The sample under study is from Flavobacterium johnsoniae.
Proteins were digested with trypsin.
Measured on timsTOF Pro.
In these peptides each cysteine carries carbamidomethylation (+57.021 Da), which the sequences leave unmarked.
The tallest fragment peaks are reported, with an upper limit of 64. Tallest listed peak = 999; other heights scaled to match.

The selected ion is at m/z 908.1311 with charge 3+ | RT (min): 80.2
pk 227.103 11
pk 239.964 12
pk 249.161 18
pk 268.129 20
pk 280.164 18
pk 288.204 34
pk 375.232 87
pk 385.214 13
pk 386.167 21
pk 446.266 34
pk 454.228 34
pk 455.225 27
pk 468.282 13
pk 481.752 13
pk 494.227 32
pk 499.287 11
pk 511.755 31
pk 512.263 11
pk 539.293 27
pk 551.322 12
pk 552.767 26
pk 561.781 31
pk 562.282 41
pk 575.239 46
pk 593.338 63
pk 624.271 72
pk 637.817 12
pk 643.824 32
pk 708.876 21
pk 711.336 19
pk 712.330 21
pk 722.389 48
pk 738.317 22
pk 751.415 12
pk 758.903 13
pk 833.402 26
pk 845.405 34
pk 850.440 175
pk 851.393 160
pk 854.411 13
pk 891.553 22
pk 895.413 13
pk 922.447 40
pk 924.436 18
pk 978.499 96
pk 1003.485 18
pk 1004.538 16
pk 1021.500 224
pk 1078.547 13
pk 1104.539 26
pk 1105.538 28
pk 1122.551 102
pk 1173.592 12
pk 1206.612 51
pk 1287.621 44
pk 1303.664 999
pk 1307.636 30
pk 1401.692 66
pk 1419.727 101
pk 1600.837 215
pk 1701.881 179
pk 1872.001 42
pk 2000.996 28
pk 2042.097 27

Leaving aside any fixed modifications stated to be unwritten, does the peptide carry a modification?
Nope.

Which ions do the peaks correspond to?
288.20 is y(2) +LR | 375.23 is y(3) +S | 446.27 is y(4) +A | 593.34 is y(5) +F | 722.39 is y(6) +E | 850.44 is y(7) +Q | 978.50 is y(8) +Q | 539.29 is y(9)++ +V | 1206.61 is y(10) +E | 1303.66 is y(11) +P | 708.88 is y(12)++ +I | 1600.84 is y(14) +PS | 1701.88 is y(15) +T | 1872.00 is y(17) +AV | 2042.10 is y(19) +GI | 624.27 is b(5) | 738.32 is b(7) +GG | 851.39 is b(8) +I | 922.45 is b(9) +A | 1021.50 is b(10) +V | 1122.55 is b(11) +T | 1419.73 is b(14) +PSI | 2001.00 is b(19) | 643.82 is y(11)-NH3++ | 833.40 is b(8)-H2O | 1003.49 is b(10)-H2O | 1104.54 is b(11)-H2O | 1401.69 is b(14)-H2O | 249.16 is a(2) | 227.10 is internal PE | 386.17 is internal QQE | 454.23 is internal PEVQ | 711.34 is internal PEVQQE | 1105.54 is b(11)-H2O 13C

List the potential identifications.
{"YITDMGGIAVTPSIPEVQQEFASLR": "very strong, 99%"}

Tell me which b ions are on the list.
b5, b7, b8, b9, b10, b11, b14 and b19.

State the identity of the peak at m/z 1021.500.
For m/z 1021.500, the assignment is b(10): the first 10 residues (YITDMGGIAV), charge 1+.